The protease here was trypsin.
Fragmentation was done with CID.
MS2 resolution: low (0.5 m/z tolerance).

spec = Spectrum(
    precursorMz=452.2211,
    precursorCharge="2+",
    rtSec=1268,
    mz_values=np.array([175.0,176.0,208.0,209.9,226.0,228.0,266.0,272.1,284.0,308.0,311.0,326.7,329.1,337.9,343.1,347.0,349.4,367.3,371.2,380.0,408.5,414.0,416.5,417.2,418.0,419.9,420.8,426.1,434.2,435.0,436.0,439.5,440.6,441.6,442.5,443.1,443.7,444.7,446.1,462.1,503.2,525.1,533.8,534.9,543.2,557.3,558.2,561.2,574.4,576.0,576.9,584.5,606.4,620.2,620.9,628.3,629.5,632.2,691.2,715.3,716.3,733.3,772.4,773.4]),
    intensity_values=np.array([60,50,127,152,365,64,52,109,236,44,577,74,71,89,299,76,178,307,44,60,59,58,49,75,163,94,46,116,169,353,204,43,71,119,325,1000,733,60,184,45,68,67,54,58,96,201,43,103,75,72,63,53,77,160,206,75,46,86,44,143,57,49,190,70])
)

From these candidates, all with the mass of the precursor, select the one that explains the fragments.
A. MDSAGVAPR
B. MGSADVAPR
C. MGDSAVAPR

B, sequence MGSADVAPR. For the b and y ions, the match counts are 9 for A, 12 for B and 9 for C.

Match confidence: 0.99
Fragment annotation:
m/z 175.0: y1
m/z 272.1: y2
m/z 343.1: y3
m/z 557.3: y5
m/z 628.3: y6
m/z 715.3: y7
m/z 772.4: y8
m/z 462.1: b5
m/z 561.2: b6
m/z 632.2: b7
m/z 329.1: b4-H2O
m/z 543.2: b6-H2O
m/z 434.2: a5
m/z 443.1: precursor-H2O++
m/z 558.2: y5 isotope
m/z 716.3: y7 isotope
m/z 773.4: y8 isotope